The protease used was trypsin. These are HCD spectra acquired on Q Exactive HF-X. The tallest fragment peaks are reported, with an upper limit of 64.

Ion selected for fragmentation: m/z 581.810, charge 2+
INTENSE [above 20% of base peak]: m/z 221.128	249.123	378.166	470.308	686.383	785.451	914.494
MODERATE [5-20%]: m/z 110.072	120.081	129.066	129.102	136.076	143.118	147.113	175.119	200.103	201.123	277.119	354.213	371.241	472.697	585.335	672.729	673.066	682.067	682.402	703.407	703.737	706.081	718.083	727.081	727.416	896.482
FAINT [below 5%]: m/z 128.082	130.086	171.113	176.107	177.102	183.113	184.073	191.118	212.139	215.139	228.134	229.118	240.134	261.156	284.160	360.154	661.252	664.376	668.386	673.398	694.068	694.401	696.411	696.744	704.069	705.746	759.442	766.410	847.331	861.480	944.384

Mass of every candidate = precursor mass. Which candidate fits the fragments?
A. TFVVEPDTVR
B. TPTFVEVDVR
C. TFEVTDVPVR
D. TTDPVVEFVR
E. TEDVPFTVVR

TFEVTDVPVR, option C.

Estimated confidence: very high
Peak identities:
* 175.119 = y1
* 371.241 = y3
* 470.308 = y4
* 585.335 = y5
* 686.383 = y6
* 785.451 = y7
* 914.494 = y8
* 249.123 = b2
* 378.166 = b3
* 354.213 = y3-NH3
* 896.482 = y8-H2O
* 360.154 = b3-H2O
* 221.128 = a2
* 183.113 = int(VT-H2O)
* 201.123 = int(VT)
* 229.118 = int(EV)
* 277.119 = int(FE)
* 120.081 = immonium F